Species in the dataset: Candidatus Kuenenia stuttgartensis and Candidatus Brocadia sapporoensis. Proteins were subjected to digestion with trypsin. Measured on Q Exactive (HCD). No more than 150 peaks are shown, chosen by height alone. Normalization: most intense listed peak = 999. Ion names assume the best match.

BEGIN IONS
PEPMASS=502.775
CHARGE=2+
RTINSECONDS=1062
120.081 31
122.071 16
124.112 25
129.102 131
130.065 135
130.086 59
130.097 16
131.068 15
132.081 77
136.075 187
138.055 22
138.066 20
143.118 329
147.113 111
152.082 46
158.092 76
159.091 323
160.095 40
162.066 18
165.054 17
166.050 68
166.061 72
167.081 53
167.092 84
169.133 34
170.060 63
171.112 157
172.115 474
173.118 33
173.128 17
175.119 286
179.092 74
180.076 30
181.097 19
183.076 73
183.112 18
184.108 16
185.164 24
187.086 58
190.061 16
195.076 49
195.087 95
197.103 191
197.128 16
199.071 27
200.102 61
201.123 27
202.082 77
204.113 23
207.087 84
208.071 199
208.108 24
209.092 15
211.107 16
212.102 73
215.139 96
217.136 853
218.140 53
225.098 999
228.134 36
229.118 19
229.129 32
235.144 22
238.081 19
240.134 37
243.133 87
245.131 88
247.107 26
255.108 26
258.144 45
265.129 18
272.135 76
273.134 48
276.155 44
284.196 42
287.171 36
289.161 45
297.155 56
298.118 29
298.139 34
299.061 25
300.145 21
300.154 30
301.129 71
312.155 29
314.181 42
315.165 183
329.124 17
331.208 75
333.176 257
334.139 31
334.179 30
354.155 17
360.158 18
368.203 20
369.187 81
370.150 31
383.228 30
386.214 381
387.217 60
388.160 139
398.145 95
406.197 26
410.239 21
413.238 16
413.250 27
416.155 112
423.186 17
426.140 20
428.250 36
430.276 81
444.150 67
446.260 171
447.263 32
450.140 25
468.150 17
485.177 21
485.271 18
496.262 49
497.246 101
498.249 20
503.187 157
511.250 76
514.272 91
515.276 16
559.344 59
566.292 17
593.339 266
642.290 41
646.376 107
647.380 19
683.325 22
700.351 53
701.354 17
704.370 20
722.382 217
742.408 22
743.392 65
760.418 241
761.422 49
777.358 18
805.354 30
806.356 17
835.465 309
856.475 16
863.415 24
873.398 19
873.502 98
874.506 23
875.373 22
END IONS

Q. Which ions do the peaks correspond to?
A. y1 +K (147.113), y2 +E (276.155), y3 +G (333.176), y4 +L (446.260), y5 +L (559.344), y6 +S (646.376), y7 +N (760.418), y8 +L (873.502), b2 +ML (245.131), y1-H2O (129.102), y1-NH3 (130.086), y2-H2O (258.144), y3-H2O (315.165), y4-H2O (428.250), y7-H2O (742.408), y7-NH3 (743.392), y8-NH3 (856.475), a2 (217.136), int(LLG) (284.196), int(LGE) (300.154), int(LLGE) (413.238), a2 M+1 (218.140), y3 M+1 (334.179), y4 M+1 (447.263), y6 M+1 (647.380), y7 M+1 (761.422), y8 M+1 (874.506)

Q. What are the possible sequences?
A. MLNSLLGEK
Estimated confidence: 99%

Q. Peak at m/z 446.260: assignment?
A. m/z 446.260, ion y4, the last 4 residues (LGEK), charge 1+.

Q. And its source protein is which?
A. Large ribosomal subunit protein uL3 (rplC, A0A2C9CKH7, Kuenenia stuttgartiensis), residues 1 to 9.

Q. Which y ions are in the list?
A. y1, y2, y3, y4, y5, y6, y7 and y8.